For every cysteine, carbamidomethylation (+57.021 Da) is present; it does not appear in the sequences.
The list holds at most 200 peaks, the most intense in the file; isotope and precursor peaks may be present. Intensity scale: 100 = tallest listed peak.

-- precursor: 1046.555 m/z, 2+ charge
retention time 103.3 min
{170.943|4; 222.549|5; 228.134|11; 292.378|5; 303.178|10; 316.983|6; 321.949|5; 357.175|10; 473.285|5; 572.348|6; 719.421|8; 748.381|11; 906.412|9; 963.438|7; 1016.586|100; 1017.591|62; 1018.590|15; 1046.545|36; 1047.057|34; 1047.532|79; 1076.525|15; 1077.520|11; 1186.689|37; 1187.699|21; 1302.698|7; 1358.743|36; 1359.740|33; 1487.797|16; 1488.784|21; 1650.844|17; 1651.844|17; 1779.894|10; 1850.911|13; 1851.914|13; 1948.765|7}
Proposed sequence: IKAEYEGDGIPTVFVAVAGR
Chance of being right: 99%
Could also be: none found
Modifications: none
Monoisotopic mass: 2091.1001 Da
Intensity explained: 67%
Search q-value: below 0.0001
Source protein: Bifunctional phosphoribosylaminoimidazole carboxylase/phosphoribosylaminoimidazole succinocarboxamide synthetase (PAICS, P22234)
Position in protein: 312-331
Stretches of unproven order: I1-K2, G7-D8, P11-V13, A16-V17, A18-R20
Fragment matches:
- y10, 1016.586
- y10 isotope, 1017.591
- y12, 1186.689
- y14, 1358.743
- y14 isotope, 1359.740
- y12 isotope, 1187.699
- y16, 1650.844
- y16 isotope, 1651.844
- y15, 1487.797
- y10 2nd isotope, 1018.590
- b10, 1076.525
- y18, 1850.911
- y18 isotope, 1851.914
- int. VAG, 228.134
- b10 isotope, 1077.520
- y17, 1779.894
- y3, 303.178
- b8, 906.412
- y7, 719.421
- b9, 963.438
- y6, 572.348
- y5, 473.285

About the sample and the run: The specimen is from Homo sapiens. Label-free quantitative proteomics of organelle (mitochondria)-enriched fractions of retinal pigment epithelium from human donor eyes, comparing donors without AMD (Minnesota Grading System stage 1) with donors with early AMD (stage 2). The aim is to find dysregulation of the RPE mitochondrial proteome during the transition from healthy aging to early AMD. Proteolysis was carried out with trypsin. MS used: Orbitrap Fusion Lumos.